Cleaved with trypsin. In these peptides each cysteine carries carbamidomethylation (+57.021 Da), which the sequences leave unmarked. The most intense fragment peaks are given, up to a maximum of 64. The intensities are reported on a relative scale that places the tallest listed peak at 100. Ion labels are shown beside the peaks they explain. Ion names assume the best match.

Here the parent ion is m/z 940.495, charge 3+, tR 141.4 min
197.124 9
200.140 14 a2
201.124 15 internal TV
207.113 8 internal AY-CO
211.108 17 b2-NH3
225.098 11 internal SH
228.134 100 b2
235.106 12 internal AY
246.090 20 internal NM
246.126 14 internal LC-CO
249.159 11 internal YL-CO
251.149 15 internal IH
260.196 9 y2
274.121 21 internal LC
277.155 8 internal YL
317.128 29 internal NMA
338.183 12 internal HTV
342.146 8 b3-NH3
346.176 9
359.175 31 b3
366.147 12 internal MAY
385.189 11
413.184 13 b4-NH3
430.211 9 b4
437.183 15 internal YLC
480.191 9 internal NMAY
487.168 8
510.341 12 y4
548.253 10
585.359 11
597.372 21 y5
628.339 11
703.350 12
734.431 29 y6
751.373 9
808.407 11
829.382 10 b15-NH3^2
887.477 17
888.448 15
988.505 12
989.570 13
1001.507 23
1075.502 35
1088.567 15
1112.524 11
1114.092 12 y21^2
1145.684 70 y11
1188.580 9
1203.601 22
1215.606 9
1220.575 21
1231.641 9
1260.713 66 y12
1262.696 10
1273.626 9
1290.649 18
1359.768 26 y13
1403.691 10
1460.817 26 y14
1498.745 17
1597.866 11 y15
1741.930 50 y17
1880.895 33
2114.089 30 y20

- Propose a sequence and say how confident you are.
  INMAYLCIVGSHTVN(deam)GVAAIHSHLLK (confidence 99%)

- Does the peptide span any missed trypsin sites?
  No, none.

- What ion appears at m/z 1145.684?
  It is y11 at m/z 1145.684: the last 11 residues (GVAAIHSHLLK), charge 1+.